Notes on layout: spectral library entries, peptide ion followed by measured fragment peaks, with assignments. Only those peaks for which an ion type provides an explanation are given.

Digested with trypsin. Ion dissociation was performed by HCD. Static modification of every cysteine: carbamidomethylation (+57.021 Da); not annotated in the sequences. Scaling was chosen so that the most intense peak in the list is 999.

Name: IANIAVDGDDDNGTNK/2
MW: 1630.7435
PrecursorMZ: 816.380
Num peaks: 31
129.103 52 y1-H2O
147.113 26 y1
157.134 119 a2
185.128 289 b2
186.088 100 AN internal
200.139 230 NI-CO internal
228.134 154 NI internal
261.157 46 y2
271.178 33 a3
299.171 999 b3
362.207 41 y3
370.208 229 ANIA internal
384.260 187 a4
412.255 135 b4
419.226 60 y4
466.265 45 b5-NH3
483.290 117 b5
533.266 140 y5
565.333 27 b6-NH3
648.299 89 y6
763.322 101 y7
878.352 36 y8
917.362 26 y9-H2O
935.368 366 y9
1050.395 563 y10
1131.459 36 y11-H2O
1149.467 483 y11
1203.488 49 y12-NH3
1220.502 616 y12
1333.594 65 y13
1447.627 44 y14
Confidence: secure, 99%

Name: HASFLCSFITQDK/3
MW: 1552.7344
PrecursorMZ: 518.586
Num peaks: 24
110.072 464 H immonium
120.081 999 F immonium
129.102 522 y1-H2O
130.087 104 y1-NH3
133.043 605 C(cam) immonium
147.113 267 y1
209.104 279 b2
215.140 175 IT internal
233.165 138 FL-CO internal
261.160 103 FL internal
262.139 240 y2
278.648 86 b5++
373.174 107 y3-NH3
390.202 94 y3
425.195 191 b4-H2O
443.203 605 b4
491.246 731 y4
528.294 134 a5
556.287 373 b5
604.331 454 y5
716.318 122 b6
751.391 176 y6
785.344 182 b7-H2O
838.438 227 y7
Confidence: secure, 99%

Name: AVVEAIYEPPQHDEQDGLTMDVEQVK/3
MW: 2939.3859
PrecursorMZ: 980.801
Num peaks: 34
129.103 124 y1-H2O
136.075 61 Y immonium
143.118 194 a2
147.113 60 y1
171.113 261 b2
201.123 45 VE-CO internal
226.119 58 PQ internal
229.119 110 VE internal
246.182 67 y2
270.181 127 b3
293.114 68 YE internal
300.155 206 VEA internal
399.225 111 b4
442.267 49 a5
470.261 274 b5
503.284 54 y4
583.346 105 b6
602.351 125 y5
717.380 56 y6
746.417 41 b7
848.417 51 y7
949.464 116 y8
984.942 72 y17++
1024.471 80 y18-H2O++
1033.477 999 y18++
1089.000 75 y19-H2O++
1089.494 176 y19-NH3++
1119.558 156 y10
1179.526 85 y20++
1236.066 68 y21++
1236.575 147 y21++ iso1
1271.594 73 y22++
1491.713 46 y13
1743.767 44 y15
Confidence: secure, 99%

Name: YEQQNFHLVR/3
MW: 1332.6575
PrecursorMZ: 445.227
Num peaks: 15
101.072 96 Q immonium
102.055 75 E immonium
110.072 134 H immonium
120.081 330 F immonium
136.076 999 Y immonium
175.120 213 y1
265.119 171 a2
274.188 116 y2
387.271 134 y3
448.744 72 y7-NH3++
512.775 185 y8-NH3++
524.333 134 y4
671.399 77 y5
785.440 139 y6
913.500 78 y7
Confidence: secure, 99%